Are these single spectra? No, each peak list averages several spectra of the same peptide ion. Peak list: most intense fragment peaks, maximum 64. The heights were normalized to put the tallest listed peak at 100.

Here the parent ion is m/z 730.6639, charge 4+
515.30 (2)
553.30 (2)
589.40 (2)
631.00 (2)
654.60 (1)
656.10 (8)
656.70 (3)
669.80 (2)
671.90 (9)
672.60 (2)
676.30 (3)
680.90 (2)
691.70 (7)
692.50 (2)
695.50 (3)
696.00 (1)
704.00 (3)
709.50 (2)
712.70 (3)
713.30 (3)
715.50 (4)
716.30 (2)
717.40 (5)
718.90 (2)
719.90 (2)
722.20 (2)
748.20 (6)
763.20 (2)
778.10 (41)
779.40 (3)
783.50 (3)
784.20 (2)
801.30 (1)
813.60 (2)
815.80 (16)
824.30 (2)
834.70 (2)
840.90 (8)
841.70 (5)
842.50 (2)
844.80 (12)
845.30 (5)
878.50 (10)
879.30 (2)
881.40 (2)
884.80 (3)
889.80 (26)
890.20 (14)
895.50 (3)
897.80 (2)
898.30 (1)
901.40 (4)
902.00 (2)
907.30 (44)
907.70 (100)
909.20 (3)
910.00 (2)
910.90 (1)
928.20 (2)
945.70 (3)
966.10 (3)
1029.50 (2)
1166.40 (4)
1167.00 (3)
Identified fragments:
  676.30 y5
  783.50 y14++
  1166.40 y21++
  778.10 y21+++
  815.80 y22+++
  878.50 y24+++
  907.30 y25+++
  589.40 b6
  844.80 y23+++ or b17-H2O++
Shortlist:
1) SISTSLPVLDLIDAIAPNAVRPEMIKR (99%)
Molecular formula: C129H223N35O39S; Bond coverage: 6 of 26; Order taken from the database: S1-I2, T4-S5, P7-D13, A14-P22, E23-R27

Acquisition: The sample was taken from Rattus norvegicus. Frag. method: CID. The fragment scans are low resolution (about ±0.5 m/z).